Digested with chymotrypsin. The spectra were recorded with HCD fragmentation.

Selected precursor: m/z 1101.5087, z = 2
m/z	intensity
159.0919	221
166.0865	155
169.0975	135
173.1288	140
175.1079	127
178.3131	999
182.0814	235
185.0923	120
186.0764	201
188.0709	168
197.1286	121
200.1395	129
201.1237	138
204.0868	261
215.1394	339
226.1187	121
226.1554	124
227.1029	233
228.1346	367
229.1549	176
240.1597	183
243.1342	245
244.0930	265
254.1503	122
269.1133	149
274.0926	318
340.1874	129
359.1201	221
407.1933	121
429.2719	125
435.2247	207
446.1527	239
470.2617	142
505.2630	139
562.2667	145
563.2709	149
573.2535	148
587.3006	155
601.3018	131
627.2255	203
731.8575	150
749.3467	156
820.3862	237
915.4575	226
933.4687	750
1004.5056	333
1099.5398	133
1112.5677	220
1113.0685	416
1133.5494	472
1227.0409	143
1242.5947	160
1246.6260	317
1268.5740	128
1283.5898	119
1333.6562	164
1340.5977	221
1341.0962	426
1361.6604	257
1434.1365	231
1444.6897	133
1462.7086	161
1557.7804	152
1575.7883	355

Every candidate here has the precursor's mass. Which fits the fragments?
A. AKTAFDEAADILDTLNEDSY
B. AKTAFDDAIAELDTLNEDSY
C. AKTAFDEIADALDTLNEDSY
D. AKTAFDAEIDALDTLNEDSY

B, sequence AKTAFDDAIAELDTLNEDSY.

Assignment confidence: 0.99
Fragment matches: [(182.0814, "y1"), (200.1395, "b2"), (269.1133, "y2"), (359.1201, "internal-NED"), (446.1527, "internal-NEDS"), (627.2255, "y5"), (731.8575, "b14++"), (749.3467, "b7"), (820.3862, "b8"), (915.4575, "b9-H2O"), (933.4687, "b9"), (1004.5056, "b10"), (1133.5494, "b11"), (1246.6260, "b12"), (1333.6562, "a13"), (1361.6604, "b13"), (1444.6897, "b14-H2O"), (1462.7086, "b14"), (1557.7804, "b15-H2O"), (1575.7883, "b15")]